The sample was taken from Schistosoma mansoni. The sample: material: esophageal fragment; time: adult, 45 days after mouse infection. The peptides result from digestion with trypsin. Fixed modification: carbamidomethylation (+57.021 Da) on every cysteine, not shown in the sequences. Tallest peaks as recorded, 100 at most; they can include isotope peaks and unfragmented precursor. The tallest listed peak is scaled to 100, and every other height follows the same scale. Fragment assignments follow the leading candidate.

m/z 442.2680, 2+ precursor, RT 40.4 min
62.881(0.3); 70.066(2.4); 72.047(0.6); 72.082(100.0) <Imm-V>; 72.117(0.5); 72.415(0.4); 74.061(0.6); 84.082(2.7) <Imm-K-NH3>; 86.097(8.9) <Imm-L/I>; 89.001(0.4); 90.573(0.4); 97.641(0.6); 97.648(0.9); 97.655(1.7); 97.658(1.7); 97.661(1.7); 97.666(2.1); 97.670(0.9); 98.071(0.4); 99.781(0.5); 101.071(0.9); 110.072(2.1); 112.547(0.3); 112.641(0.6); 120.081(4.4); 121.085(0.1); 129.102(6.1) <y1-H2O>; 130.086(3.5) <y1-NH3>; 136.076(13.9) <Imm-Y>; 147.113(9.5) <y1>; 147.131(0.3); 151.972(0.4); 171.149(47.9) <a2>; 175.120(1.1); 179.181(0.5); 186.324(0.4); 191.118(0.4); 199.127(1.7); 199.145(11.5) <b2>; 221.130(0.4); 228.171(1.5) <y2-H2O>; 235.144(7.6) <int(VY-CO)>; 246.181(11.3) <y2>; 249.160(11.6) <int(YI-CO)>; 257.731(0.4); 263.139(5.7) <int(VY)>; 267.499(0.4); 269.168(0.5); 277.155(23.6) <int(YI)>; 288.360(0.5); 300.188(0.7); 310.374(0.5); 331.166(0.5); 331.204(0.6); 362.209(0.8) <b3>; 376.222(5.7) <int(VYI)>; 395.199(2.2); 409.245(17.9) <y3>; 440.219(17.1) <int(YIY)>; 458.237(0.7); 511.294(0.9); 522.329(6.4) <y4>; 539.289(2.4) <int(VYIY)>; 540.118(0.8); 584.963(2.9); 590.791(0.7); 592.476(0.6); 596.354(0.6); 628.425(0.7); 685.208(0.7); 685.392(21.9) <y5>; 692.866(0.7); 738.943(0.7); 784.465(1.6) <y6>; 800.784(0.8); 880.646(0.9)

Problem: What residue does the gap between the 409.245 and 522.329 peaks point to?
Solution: The step is 113.084; leucine or isoleucine (L/I) has residue mass 113.084 and matches it.

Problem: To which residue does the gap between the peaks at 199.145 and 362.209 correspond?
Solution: Subtraction gives 163.064, which matches the residue mass of tyrosine (Y) (163.063).

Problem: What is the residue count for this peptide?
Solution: The peptide is 7 residues long.

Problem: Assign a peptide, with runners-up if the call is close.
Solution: VVYIYVK [0.99]